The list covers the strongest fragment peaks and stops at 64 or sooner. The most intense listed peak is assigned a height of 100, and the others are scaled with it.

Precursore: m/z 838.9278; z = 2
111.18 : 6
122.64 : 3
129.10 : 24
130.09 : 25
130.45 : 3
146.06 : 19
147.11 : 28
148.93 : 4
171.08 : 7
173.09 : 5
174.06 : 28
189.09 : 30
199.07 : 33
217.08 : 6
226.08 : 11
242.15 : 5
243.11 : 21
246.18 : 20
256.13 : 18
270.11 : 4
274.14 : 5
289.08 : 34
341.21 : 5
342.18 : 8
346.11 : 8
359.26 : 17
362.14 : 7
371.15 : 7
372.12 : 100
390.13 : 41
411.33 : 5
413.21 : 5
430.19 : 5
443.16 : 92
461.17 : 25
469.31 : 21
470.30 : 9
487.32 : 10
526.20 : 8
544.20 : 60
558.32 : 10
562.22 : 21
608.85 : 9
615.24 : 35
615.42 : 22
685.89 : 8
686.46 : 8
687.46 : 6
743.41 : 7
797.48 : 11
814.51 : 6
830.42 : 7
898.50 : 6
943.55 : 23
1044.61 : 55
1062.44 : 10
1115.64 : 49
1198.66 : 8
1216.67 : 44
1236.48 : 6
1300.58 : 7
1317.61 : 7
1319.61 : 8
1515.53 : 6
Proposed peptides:
* [+42.0106]-MDTATATEQAKQLVK, very high
Modifications: acetylation on the N-terminus
Explained intensity: 87%
Protein's organism: Homo sapiens
Neutral mass: 1675.841 Da
Order not fixed by the main ion series: none
Matched peaks:
147.11	y1
246.18	y2
359.26	y3
487.32	y4
615.42	y5
686.46	y6
814.51	y7
943.55	y8
1044.61	y9
1115.64	y10
558.32	y10^2
1216.67	y11
608.85	y11^2
174.06	b1
289.08	b2
390.13	b3
461.17	b4
562.22	b5
1062.44	b10
129.10	y1-18
130.09	y1-17
469.31	y4-18
470.30	y4-17
797.48	y7-17
1198.66	y11-18
685.89	y13-18^2
743.41	y14-18^2
372.12	b3-18
443.16	b4-18
544.20	b5-18
615.24	b6-18
1300.58	b12-18
146.06	a1
362.14	a3
830.42	precursor-17^2
173.09	int TA
189.09	int DT-28
199.07	int DT-18
217.08	int DT
256.13	int TAT-18
274.14	int TAT
430.19	int ATEQ

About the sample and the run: The analysed material came from Homo sapiens. Fragmentation: HCD.